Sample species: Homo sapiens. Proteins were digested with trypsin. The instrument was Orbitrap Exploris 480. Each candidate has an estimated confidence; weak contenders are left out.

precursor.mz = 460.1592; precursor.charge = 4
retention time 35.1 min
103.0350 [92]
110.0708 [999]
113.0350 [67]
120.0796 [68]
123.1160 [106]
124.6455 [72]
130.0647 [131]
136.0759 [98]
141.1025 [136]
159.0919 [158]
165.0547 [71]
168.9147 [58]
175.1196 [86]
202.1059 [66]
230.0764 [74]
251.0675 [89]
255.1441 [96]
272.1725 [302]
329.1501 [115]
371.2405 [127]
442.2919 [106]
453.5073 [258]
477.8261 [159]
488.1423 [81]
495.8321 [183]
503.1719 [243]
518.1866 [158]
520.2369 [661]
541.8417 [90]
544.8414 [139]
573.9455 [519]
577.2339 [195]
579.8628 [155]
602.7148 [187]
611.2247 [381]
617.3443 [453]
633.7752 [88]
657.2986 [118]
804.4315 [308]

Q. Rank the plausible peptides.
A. TNDC(mmts)HWC(mmts)NDHC(mmts)VPR - very strong

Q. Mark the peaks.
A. 110.0708 imm. H | 520.2369 y4 | 611.2247 y9(2+) | 272.1725 y2 | 453.5073 y10(3+) | 503.1719 y11(3+) | 602.7148 y9-17(2+) | 159.0919 imm. W | 518.1866 y8(2+) | 371.2405 y3 | 657.2986 y5 | 329.1501 y5(2+) | 255.1441 y2-17 | 175.1196 y1 | 230.0764 internal ND

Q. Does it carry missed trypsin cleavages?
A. Count: 0.

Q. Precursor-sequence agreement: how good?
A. Since the calculated m/z is 460.1593, the error works out to -0.2 ppm.

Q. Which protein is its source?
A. Attractin (ATRN, O75882), residues 717 to 730.